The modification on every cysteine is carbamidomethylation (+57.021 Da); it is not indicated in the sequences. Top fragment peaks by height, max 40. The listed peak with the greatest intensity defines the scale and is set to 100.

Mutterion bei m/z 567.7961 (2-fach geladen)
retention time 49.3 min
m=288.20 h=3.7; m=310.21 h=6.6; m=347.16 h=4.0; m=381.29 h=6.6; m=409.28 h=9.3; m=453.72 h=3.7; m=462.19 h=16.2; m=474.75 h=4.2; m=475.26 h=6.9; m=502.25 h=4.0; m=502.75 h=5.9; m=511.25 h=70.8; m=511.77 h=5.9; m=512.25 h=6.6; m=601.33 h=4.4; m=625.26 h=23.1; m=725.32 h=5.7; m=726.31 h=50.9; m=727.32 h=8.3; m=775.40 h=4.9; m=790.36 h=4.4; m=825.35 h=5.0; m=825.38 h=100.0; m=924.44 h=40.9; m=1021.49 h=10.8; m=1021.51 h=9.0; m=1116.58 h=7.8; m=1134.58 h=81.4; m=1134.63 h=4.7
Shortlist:
1) LPVVTYN(+0.98)DGR	strong
Modified residues: deamidation on N7 | Theoretical neutral mass: 1133.5717 Da | Error: +5.2 ppm | Explained intensity: 82% | Bonds covered: 6 of 9 | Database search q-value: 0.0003 | Measured neutral mass: 1133.578 Da
Fragment matches:
* 825.38 = y7
* 1134.58 = precursor
* 511.25 = y9++
* 726.31 = y6
* 924.44 = y8
* 625.26 = y5
* 462.19 = y4
* 1021.49 = y9
* 409.28 = b4
* 381.29 = a4
* 310.21 = b3
* 502.25 = y9-H2O++
* 453.72 = y8-H2O++

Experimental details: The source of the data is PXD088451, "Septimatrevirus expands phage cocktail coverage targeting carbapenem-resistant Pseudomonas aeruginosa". Proteins extracted in SDT buffer at 95°C, FASP digestion with trypsin, peptides extracted with formic acid/acetonitrile into PEG-preloaded vials; nanoLC (RSLC, 2-column, 108 min) DDA on timsTOF HT. Digestion enzyme: trypsin. Measured on timsTOF HT.